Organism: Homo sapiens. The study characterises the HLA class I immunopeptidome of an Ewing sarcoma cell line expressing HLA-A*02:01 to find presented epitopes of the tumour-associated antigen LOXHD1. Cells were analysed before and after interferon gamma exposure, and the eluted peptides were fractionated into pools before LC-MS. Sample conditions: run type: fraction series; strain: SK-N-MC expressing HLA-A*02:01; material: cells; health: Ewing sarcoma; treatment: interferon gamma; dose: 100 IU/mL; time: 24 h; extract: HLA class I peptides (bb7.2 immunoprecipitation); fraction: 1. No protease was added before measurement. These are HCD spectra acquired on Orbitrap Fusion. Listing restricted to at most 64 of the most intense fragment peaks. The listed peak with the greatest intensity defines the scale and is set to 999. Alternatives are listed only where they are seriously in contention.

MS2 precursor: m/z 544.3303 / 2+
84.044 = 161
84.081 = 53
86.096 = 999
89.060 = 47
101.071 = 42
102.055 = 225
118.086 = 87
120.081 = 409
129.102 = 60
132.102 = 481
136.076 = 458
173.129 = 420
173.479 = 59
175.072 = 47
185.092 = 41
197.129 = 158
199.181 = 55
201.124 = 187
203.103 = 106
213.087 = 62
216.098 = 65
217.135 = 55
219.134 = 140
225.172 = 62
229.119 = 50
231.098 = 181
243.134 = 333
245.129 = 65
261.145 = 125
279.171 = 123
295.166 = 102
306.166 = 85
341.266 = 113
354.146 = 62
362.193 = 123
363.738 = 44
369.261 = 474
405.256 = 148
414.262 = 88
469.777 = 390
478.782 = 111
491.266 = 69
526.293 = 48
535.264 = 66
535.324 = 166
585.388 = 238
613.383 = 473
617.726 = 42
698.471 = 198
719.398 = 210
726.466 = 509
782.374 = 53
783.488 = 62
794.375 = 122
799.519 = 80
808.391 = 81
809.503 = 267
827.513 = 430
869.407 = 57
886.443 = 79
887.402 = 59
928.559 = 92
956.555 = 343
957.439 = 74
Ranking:
1. RLVPFLTEL	0.99
PTMs: none; Calculated mass: 1086.6437 Da; Explained intensity: 72%; Measured neutral mass: 1086.646 Da; Residues whose order the peaks leave open: R1-V3, P4-F5
Fragment assignments:
84.044  imm. E-H2O
86.096  imm. L/I
102.055  imm. E
120.081  imm. F
132.102  y1+
197.129  internal VP
203.103  internal TE-CO
213.087  internal TE-H2O
217.135  internal PF-CO
231.098  internal TE
243.134  y2-H2O+
245.129  internal PF
261.145  y2+
341.266  a3+
362.193  y3+
363.738  b6++
369.261  b3+
405.256  b7-H2O++
414.262  b7++
469.777  b8-H2O++
478.782  b8++
535.324  parent-H2O++
585.388  a5+
613.383  b5+
698.471  a6+
719.398  y6+
726.466  b6+
799.519  a7+
809.503  b7-H2O+
827.513  b7+
928.559  a8+
956.555  b8+